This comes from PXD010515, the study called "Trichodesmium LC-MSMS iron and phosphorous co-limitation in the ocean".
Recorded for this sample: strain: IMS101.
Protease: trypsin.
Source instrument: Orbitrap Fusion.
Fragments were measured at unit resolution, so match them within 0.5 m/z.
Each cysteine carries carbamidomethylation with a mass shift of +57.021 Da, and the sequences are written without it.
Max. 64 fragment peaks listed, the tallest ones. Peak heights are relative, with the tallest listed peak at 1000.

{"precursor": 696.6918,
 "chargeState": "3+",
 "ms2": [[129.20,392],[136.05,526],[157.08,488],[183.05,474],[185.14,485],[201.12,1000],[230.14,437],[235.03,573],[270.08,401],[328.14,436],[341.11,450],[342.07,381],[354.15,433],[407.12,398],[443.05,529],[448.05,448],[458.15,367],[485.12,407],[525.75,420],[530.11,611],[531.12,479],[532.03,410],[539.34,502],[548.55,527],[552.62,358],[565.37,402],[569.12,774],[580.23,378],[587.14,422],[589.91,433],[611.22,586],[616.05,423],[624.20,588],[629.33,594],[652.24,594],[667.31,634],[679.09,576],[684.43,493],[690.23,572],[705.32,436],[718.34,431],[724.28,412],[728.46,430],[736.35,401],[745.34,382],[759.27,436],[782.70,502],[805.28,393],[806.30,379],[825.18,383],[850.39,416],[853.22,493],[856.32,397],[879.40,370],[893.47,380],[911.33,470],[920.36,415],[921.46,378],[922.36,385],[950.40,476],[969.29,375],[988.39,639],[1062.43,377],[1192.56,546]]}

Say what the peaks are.
- 448.05: y(4)
- 652.24: y(6)
- 879.40: y(8)
- 1192.56: y(11)
- 825.18: y(15)^2+
- 230.14: b(2)

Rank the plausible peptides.
1. TKLPNDINEAIVQGM[Oxidation]EATK, 98%

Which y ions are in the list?
y4, y6, y8, y11 and y15.